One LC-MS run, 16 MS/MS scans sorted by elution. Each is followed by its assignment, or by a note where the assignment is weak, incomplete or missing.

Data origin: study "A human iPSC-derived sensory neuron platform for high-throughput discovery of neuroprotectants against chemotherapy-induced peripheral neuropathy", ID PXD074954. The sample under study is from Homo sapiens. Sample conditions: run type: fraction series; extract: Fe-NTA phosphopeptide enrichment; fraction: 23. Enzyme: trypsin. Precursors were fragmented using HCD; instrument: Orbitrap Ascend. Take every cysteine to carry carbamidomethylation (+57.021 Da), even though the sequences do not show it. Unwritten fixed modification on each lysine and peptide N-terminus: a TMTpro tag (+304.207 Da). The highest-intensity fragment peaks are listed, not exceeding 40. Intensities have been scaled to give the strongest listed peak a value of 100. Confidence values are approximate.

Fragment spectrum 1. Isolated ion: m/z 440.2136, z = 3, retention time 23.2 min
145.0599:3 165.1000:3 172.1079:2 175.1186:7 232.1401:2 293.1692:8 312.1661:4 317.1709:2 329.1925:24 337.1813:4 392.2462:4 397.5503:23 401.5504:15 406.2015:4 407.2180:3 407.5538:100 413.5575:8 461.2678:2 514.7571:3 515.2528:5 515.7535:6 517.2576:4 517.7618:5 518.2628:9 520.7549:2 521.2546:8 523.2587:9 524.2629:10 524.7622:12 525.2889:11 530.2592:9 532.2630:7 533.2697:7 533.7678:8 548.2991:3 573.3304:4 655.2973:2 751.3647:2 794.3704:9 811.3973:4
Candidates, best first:
#1 SS(ph)SMGRPGR: low
#2 SSS(ph)MGRPGR: low
Fragment matches, assuming the first:
175.1186 y1
232.1401 y2
329.1925 y3
165.1000 y3²⁺
337.1813 y6²⁺
392.2462 b1
312.1661 y3-NH3
525.2889 y5-NH3
461.2678 b2-H3PO4
548.2991 b3-H3PO4
407.5538 precursor-H3PO4³⁺

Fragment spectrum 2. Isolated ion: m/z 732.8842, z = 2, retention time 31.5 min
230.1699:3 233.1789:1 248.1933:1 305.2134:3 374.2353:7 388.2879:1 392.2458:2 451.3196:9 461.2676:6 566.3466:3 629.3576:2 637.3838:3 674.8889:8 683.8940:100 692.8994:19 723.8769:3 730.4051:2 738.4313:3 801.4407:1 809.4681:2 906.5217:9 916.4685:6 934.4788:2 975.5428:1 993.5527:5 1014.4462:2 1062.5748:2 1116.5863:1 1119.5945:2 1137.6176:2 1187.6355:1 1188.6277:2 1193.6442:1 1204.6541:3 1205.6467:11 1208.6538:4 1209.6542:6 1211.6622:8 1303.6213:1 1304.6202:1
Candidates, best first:
#1 S(ph)SPATADK: medium
#2 SS(ph)PATADK: very low
Fragment matches, assuming the first:
451.3196 y1
566.3466 y2
637.3838 y3
738.4313 y4
809.4681 y5
906.5217 y6
993.5527 y7
1014.4462 b7
975.5428 y7-H2O
461.2676 b2-H3PO4
629.3576 b4-H3PO4
730.4051 b5-H3PO4
801.4407 b6-H3PO4
916.4685 b7-H3PO4
683.8940 precursor-H3PO4²⁺
723.8769 precursor-H2O²⁺
305.2134 cleaved tag

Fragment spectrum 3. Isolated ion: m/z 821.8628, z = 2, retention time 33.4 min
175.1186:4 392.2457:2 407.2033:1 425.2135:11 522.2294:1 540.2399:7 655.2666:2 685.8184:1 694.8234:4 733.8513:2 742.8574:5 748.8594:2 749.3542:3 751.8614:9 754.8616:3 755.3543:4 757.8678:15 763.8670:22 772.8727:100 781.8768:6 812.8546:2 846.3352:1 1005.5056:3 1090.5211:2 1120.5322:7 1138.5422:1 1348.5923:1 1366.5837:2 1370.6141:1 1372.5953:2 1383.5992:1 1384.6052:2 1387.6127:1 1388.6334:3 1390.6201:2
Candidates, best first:
#1 SWS(ph)SRDDYSR: low
#2 SWSS(ph)RDDYSR: low
Fragment matches, assuming the first:
175.1186 y1
425.2135 y3
540.2399 y4
655.2666 y5
392.2457 b1
407.2033 y3-H2O
522.2294 y4-H2O
1005.5056 b6-H3PO4
1120.5322 b7-H3PO4
685.8184 b9-H3PO4²⁺
772.8727 precursor-H3PO4²⁺
812.8546 precursor-H2O²⁺

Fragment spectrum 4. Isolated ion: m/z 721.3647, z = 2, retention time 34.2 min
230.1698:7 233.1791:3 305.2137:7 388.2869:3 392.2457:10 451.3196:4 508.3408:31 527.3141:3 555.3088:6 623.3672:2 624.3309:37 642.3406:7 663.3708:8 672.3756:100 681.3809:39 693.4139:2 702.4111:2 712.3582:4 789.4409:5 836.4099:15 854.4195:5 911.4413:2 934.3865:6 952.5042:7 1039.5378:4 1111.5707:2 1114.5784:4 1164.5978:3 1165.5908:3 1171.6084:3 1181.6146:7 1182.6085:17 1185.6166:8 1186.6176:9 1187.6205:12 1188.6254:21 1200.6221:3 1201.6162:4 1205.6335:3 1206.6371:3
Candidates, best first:
#1 SYS(ph)PDGK: high
Fragment matches:
451.3196 y1
508.3408 y2
623.3672 y3
392.2457 b1
555.3088 b2
934.3865 b5
702.4111 y4-H2O
789.4409 y5-H3PO4
952.5042 y6-H3PO4
624.3309 b3-H3PO4
836.4099 b5-H3PO4
527.3141 a2
672.3756 precursor-H3PO4²⁺
712.3582 precursor-H2O²⁺
305.2137 cleaved tag

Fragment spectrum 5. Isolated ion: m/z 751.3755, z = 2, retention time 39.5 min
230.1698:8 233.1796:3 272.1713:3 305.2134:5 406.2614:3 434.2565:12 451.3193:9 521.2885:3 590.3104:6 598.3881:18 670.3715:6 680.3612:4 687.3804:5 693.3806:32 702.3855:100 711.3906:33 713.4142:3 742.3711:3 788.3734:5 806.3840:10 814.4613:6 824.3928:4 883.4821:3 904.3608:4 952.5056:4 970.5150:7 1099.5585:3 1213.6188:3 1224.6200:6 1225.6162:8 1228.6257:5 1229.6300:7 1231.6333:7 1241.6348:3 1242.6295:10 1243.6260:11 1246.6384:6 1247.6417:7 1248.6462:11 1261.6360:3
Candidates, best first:
#1 ESS(ph)TDFK: fairly high
Fragment matches:
451.3193 y1
598.3881 y2
713.4142 y3
814.4613 y4
434.2565 b1
521.2885 b2
904.3608 b5
883.4821 y5-H3PO4
970.5150 y6-H3PO4
590.3104 b3-H3PO4
806.3840 b5-H3PO4
406.2614 a1
702.3855 precursor-H3PO4²⁺
742.3711 precursor-H2O²⁺
305.2134 cleaved tag

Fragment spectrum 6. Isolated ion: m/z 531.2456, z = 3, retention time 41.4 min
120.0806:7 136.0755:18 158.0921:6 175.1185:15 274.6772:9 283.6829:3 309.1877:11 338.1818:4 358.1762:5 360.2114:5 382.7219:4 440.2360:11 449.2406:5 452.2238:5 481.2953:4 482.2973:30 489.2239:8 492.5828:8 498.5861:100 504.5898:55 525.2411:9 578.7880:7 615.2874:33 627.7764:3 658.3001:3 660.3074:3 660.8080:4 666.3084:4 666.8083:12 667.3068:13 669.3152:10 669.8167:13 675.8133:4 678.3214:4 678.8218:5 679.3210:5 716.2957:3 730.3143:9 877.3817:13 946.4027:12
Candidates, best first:
#1 SRS(ph)FDYNYR: fairly high
Fragment matches:
175.1185 y1
338.1818 y2
452.2238 y3
615.2874 y4
730.3143 y5
877.3817 y6
274.6772 b2²⁺
358.1762 b3²⁺
489.2239 b5²⁺
627.7764 b7²⁺
158.0921 y1-NH3
946.4027 y7-H3PO4
309.1877 b3-H3PO4²⁺
382.7219 b4-H3PO4²⁺
440.2360 b5-H3PO4²⁺
578.7880 b7-H3PO4²⁺
498.5861 precursor-H3PO4³⁺
525.2411 precursor-H2O³⁺
120.0806 F immonium
136.0755 Y immonium

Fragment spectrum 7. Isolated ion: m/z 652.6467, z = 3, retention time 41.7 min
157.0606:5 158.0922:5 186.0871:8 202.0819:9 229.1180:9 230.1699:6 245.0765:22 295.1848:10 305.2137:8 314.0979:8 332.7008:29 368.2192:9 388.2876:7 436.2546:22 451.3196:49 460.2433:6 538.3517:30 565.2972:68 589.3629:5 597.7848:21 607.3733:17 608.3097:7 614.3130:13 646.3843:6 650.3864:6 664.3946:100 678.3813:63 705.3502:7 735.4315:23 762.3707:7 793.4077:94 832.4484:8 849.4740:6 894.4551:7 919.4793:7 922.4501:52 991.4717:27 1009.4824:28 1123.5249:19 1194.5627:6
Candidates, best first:
#1 MEIDESNAGS(ph)SK: high
Fragment matches:
451.3196 y1
538.3517 y2
705.3502 y3
762.3707 y4
436.2546 b1
565.2972 b2
678.3813 b3
793.4077 b4
922.4501 b5
1009.4824 b6
1123.5249 b7
1194.5627 b8
607.3733 y3-H3PO4
664.3946 y4-H3PO4
332.7008 y4-H3PO4²⁺
735.4315 y5-H3PO4
368.2192 y5-H3PO4²⁺
849.4740 y6-H3PO4
991.4717 b6-H2O
650.3864 a3
894.4551 a5
158.0922 int(NA-CO)
186.0871 int(NA)
202.0819 int(SN)
229.1180 int(ID)
245.0765 int(DE)
305.2137 cleaved tag

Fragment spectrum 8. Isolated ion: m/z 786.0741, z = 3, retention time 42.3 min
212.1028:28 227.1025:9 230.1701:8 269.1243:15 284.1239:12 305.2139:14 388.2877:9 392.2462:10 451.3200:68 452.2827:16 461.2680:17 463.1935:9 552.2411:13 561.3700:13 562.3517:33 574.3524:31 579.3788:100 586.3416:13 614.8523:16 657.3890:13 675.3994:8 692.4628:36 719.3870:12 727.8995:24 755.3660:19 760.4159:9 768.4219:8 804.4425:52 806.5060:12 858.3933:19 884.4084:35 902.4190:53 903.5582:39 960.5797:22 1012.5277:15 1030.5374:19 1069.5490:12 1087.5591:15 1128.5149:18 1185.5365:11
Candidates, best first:
#1 SS(ph)ITEPEGPNGPNIQK: high
Fragment matches:
451.3200 y1
579.3788 y2
692.4628 y3
806.5060 y4
903.5582 y5
452.2827 y5²⁺
960.5797 y6
586.3416 y8²⁺
614.8523 y9²⁺
727.8995 y11²⁺
392.2462 b1
902.4190 b5
1128.5149 b7
1185.5365 b8
561.3700 y2-H2O
562.3517 y2-NH3
719.3870 y11-NH3²⁺
461.2680 b2-H3PO4
574.3524 b3-H3PO4
675.3994 b4-H3PO4
755.3660 b4-H2O
804.4425 b5-H3PO4
884.4084 b5-H2O
1030.5374 b7-H3PO4
1087.5591 b8-H3PO4
212.1028 int(PN)
227.1025 int(EP)
269.1243 int(GPN)
284.1239 int(PEG)
552.2411 int(PEGPNG)
305.2139 cleaved tag

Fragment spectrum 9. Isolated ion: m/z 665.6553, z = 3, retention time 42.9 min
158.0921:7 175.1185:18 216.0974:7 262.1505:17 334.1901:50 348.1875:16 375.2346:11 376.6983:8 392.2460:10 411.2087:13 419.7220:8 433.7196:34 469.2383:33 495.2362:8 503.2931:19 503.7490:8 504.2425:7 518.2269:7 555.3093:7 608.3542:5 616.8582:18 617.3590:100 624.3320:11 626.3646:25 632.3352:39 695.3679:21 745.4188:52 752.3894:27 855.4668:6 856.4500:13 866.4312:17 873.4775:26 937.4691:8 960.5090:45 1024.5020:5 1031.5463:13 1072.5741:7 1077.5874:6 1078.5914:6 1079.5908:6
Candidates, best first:
#1 SYS(ph)AGNASQLEQLSR: high
Fragment matches:
175.1185 y1
262.1505 y2
375.2346 y3
503.2931 y4
632.3352 y5
745.4188 y6
873.4775 y7
960.5090 y8
1031.5463 y9
392.2460 b1
555.3093 b2
158.0921 y1-NH3
855.4668 y7-H2O
856.4500 y7-NH3
624.3320 b3-H3PO4
695.3679 b4-H3PO4
752.3894 b5-H3PO4
866.4312 b6-H3PO4
937.4691 b7-H3PO4
1024.5020 b8-H3PO4
216.0974 int(SQ)

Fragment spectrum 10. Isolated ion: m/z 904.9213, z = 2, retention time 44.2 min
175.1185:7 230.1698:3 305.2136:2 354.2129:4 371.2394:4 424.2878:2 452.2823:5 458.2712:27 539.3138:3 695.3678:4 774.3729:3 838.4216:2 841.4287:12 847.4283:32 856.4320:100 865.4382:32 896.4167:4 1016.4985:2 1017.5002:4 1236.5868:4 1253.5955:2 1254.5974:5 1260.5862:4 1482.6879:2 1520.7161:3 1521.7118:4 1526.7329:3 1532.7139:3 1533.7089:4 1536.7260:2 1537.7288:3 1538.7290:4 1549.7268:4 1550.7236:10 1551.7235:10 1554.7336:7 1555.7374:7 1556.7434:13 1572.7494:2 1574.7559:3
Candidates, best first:
#1 FSS(ph)SIENSDSPVR: low
#2 FSSS(ph)IENSDSPVR: low
Fragment matches, assuming the first:
175.1185 y1
371.2394 y3
458.2712 y4
774.3729 y7
1016.4985 y9
452.2823 b1
539.3138 b2
354.2129 y3-NH3
695.3678 b4-H3PO4
1253.5955 b9-H3PO4
424.2878 a1
305.2136 cleaved tag

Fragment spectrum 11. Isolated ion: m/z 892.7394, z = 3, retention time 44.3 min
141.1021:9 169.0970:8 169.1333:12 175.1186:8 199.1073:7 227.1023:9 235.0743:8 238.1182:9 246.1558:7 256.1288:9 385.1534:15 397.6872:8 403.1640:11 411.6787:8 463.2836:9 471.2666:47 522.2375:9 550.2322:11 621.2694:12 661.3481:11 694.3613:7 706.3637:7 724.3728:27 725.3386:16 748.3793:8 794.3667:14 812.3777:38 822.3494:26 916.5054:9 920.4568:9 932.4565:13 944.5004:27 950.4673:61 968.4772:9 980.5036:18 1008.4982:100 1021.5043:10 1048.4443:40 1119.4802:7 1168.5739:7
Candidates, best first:
#1 SAM(ox)DSPVPASM(ox)FAPEPSS(ph)PGAAR: fairly high
#2 SAM(ox)DSPVPASM(ox)FAPEPS(ph)SPGAAR: very low
Fragment matches, assuming the first:
175.1186 y1
246.1558 y2
471.2666 y5
822.3494 y8
411.6787 y8²⁺
1048.4443 y10
1119.4802 y11
463.2836 b2
725.3386 b4
812.3777 b5
1008.4982 b7
724.3728 y8-H3PO4
403.1640 y8-NH3²⁺
950.4673 y10-H3PO4
1021.5043 y11-H3PO4
1168.5739 y12-H3PO4
661.3481 b4-CH4SO
748.3793 b5-CH4SO
794.3667 b5-H2O
944.5004 b7-CH4SO
980.5036 a7
141.1021 int(PA-CO)
169.0970 int(PA)
199.1073 int(PE-CO)
227.1023 int(PE)
235.0743 int(SM(ox))
238.1182 int(PAS-H2O)
256.1288 int(PAS)
550.2322 int(PASM(ox)F)
621.2694 int(PASM(ox)FA)

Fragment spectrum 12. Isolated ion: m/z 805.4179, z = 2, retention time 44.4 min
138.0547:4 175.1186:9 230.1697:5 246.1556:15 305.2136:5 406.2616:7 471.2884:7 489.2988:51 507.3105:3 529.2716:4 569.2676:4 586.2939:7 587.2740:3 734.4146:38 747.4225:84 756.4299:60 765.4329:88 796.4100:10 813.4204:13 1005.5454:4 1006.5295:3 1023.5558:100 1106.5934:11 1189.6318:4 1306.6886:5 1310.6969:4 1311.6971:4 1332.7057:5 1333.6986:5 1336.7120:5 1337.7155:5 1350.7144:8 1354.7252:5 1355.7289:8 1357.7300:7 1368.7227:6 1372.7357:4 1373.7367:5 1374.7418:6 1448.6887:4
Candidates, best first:
#1 TT(ph)PLGGLGPGEAR: high
Fragment matches:
175.1186 y1
246.1556 y2
529.2716 y5
586.2939 y6
813.4204 y9
1023.5558 y11
406.2616 b1
587.2740 b2
1005.5454 y11-H2O
1106.5934 y12-H3PO4
489.2988 b2-H3PO4
569.2676 b2-H2O
1006.5295 b7-H2O
756.4299 precursor-H3PO4²⁺
796.4100 precursor-H2O²⁺
305.2136 cleaved tag

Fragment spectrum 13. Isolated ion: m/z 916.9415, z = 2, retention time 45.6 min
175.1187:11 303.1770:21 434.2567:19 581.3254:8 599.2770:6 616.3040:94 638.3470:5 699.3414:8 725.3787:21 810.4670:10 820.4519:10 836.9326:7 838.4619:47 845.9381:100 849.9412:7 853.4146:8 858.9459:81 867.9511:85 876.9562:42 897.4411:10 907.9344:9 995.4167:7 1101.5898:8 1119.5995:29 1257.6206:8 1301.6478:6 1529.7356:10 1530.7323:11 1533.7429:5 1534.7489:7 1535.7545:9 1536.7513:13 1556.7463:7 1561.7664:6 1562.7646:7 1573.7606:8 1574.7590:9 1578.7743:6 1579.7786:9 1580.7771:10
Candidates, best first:
#1 EFGSLPTT(ph)PSEQR: fairly high
Fragment matches:
175.1187 y1
303.1770 y2
616.3040 y5
995.4167 y8
434.2567 b1
581.3254 b2
638.3470 b3
725.3787 b4
838.4619 b5
599.2770 y5-NH3
699.3414 y6-H3PO4
897.4411 y8-H3PO4
1301.6478 y12-H3PO4
820.4519 b5-H2O
1119.5995 b8-H3PO4
810.4670 a5
867.9511 precursor-H3PO4²⁺
907.9344 precursor-H2O²⁺

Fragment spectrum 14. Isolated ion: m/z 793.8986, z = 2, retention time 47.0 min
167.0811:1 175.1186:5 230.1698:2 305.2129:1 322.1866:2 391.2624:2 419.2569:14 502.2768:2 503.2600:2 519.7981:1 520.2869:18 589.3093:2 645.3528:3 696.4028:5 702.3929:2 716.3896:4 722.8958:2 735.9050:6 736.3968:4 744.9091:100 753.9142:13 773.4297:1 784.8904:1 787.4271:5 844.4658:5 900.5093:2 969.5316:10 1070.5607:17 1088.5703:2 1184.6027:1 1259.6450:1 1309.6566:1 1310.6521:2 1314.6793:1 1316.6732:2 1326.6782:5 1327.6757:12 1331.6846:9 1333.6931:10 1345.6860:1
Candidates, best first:
#1 NPEAALS(ph)PTFR: high
Fragment matches:
175.1186 y1
322.1866 y2
520.2869 y4
419.2569 b1
645.3528 b3
716.3896 b4
787.4271 b5
900.5093 b6
502.2768 y4-H2O
503.2600 y4-NH3
589.3093 y5-H3PO4
702.3929 y6-H3PO4
773.4297 y7-H3PO4
844.4658 y8-H3PO4
1070.5607 y10-H3PO4
969.5316 b7-H3PO4
391.2624 a1
744.9091 precursor-H3PO4²⁺
784.8904 precursor-H2O²⁺
305.2129 cleaved tag

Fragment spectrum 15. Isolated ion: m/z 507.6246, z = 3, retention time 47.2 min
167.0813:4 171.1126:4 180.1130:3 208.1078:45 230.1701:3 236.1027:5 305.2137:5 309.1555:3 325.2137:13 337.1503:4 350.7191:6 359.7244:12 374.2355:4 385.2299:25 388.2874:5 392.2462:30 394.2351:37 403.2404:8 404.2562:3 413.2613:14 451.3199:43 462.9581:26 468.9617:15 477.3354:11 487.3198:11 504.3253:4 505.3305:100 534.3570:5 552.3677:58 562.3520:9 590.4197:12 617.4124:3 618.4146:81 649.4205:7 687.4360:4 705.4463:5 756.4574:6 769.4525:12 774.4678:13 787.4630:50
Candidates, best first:
#1 SLLSS(ph)PTK: high
Fragment matches:
451.3199 y1
552.3677 y2
649.4205 y3
325.2137 y3²⁺
392.2462 b1
505.3305 b2
618.4146 b3
705.4463 b4
534.3570 y2-H2O
359.7244 y4-H3PO4²⁺
403.2404 y5-H3PO4²⁺
487.3198 b2-H2O
687.4360 b4-H2O
774.4678 b5-H3PO4
477.3354 a2
590.4197 a3
305.2137 cleaved tag

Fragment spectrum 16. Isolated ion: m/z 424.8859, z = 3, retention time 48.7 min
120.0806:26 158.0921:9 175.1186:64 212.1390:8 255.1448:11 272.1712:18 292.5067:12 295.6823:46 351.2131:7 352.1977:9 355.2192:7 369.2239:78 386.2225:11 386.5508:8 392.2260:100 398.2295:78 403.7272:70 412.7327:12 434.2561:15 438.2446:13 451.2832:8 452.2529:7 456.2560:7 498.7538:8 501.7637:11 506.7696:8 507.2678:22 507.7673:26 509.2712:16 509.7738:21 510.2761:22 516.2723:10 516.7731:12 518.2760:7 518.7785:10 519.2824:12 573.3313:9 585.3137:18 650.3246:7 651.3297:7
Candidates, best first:
#1 ERFS(ph)PPR: high
Fragment matches:
175.1186 y1
272.1712 y2
369.2239 y3
434.2561 b1
295.6823 b2²⁺
158.0921 y1-NH3
255.1448 y2-NH3
351.2131 y3-H2O
352.1977 y3-NH3
438.2446 y4-H3PO4
585.3137 y5-H3PO4
573.3313 b2-NH3
403.7272 b4-H3PO4²⁺
452.2529 b5-H3PO4²⁺
392.2260 precursor-H3PO4³⁺
120.0806 F immonium